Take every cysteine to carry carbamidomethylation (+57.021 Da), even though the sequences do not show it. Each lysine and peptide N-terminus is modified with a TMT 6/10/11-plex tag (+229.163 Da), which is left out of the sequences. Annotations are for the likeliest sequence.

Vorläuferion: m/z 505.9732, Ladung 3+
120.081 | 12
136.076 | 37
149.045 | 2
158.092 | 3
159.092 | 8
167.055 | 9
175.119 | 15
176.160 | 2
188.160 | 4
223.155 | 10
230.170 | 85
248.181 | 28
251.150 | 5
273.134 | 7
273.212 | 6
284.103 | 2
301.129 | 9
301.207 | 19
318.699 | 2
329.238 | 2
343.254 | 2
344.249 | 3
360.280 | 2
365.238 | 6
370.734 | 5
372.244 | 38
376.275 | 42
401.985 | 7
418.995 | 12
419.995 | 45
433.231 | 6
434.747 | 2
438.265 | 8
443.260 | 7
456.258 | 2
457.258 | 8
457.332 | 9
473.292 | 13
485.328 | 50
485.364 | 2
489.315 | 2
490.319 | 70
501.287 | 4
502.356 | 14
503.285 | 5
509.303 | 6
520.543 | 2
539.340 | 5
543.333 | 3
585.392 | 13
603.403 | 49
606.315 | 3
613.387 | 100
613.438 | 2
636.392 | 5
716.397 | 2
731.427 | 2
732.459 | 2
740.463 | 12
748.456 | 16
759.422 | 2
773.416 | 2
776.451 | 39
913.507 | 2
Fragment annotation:
376.275  y1 +K
490.319  y2 +N
603.403  y3 +I
740.463  y4 +H
370.734  y4^2
301.207  b1 +A
372.244  b2 +A
485.328  b3 +L
613.387  b4 +Q
776.451  b5 +Y
913.507  b6 +H
457.258  b6^2
473.292  y2-NH3
585.392  y3-H2O
759.422  b5-NH3
273.212  a1
344.249  a2
457.332  a3
748.456  a5
223.155  HI-CO internal
251.150  HI internal
273.134  YH-CO internal
301.129  YH internal
136.076  immonium Y
230.170  tag ion
Putative peptide: AALQYHINK [confident]
Chemical formula: C64[13C]8H116N16[15N]2O17; Calculated monoisotopic mass: 1514.8975 Da; Precursor error: +0.2 ppm; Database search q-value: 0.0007; Cleavage: one end was not made by the enzyme; Residues the ladder does not order: none

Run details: Origin (species): Homo sapiens. Conditions of this sample: material: lung tissue; clinical group: never-smoker lung adenocarcinoma without EGFR or ALK alteration; extract: tryptic peptides, high-pH reversed-phase fraction, global proteome; fraction: 18. Proteolysis was carried out with trypsin. Fragmentation: HCD; instrument: Q Exactive.